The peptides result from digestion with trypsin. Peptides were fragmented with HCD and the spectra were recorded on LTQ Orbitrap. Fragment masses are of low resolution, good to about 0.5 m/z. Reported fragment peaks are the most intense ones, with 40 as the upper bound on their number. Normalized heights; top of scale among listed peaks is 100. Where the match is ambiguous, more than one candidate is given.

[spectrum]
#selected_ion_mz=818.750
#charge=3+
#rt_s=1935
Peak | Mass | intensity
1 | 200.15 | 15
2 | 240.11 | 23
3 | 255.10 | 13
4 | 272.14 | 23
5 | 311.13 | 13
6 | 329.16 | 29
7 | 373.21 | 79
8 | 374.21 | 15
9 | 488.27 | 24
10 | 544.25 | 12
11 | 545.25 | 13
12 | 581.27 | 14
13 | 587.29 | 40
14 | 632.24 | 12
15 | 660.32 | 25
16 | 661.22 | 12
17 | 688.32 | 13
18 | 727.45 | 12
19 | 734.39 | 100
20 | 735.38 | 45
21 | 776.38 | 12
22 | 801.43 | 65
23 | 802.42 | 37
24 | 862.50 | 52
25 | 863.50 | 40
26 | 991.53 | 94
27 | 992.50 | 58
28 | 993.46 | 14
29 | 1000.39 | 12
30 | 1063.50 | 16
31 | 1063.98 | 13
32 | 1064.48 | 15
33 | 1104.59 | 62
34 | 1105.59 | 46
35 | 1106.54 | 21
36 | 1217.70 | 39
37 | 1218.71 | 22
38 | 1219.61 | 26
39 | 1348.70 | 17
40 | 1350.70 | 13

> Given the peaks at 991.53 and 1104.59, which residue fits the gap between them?
Gap 113.06: leucine or isoleucine (L/I), residue mass 113.08.

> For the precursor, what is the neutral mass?
Applying (m/z − 1.00728) × 3 yields 2453.228 Da.

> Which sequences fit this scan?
{"EAKKSFNDDAMLIEKFVDTPR": "99%"}

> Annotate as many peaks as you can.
{"272.14": "y2", "373.21": "y3", "488.27": "y4", "587.29": "y5", "734.39": "y6", "862.50": "y7", "991.53": "y8", "1104.59": "y9", "1217.70": "y10", "1348.70": "y11", "1063.50": "y18 2+", "329.16": "b3", "544.25": "b5", "1350.70": "b12", "255.10": "y2-NH3", "311.13": "b3-H2O", "1219.61": "b11-H2O", "374.21": "y3 M+1", "735.38": "y6 M+1", "992.50": "y8 M+1", "1105.59": "y9 M+1", "1218.71": "y10 M+1"}